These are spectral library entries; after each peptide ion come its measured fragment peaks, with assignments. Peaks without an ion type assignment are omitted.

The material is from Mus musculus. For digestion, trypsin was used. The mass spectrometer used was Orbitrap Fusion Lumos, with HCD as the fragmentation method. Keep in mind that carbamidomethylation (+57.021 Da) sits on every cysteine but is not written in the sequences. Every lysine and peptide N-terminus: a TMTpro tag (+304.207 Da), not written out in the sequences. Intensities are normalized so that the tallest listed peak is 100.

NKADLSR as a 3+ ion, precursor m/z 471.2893
112.087 6 imm. R-NH3
158.092 12 y1-NH3
175.119 50 y1
245.125 9 y2-NH3
262.151 5 y2
305.215 19 tag ion
357.224 7 y3-H2O
358.208 5 y3-NH3
375.235 100 y3
426.284 11 b2^2
461.802 7 b3^2
519.316 53 b4^2
561.300 6 y5
575.860 9 b5^2
Estimated confidence: 99%

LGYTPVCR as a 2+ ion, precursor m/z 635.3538
136.075 30 imm. Y
175.119 100 y1
305.215 94 tag ion
318.123 64 y2-NH3
390.304 23 a1
418.300 70 b1
475.317 31 b2
514.246 51 y4-NH3
531.268 34 y4
638.381 44 b3
721.417 27 b4-H2O
739.431 81 b4
852.402 85 y7
935.549 23 b6
Estimated confidence: 99%

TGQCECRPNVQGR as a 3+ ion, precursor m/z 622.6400
112.087 8 imm. R-NH3
158.092 15 y1-NH3
175.119 32 y1
232.140 13 y2
305.215 8 tag ion
335.685 7 y6^2
343.173 7 y3-NH3
360.199 18 y3
406.263 13 b1
463.284 11 b2
493.751 71 y8^2
573.313 8 y5
591.342 26 b3
598.776 21 b7^2
616.636 11 precursor-H2O^3
653.334 9 y6-NH3
670.364 100 y6
704.325 20 b9^2
730.829 11 y12^2
751.373 11 b4
753.860 17 b10^2
817.888 23 b11^2
880.419 24 b5
969.469 19 y8-NH3
1098.512 12 y9-NH3
1258.537 9 y10-NH3
1443.617 9 y12-NH3
Estimated confidence: 99%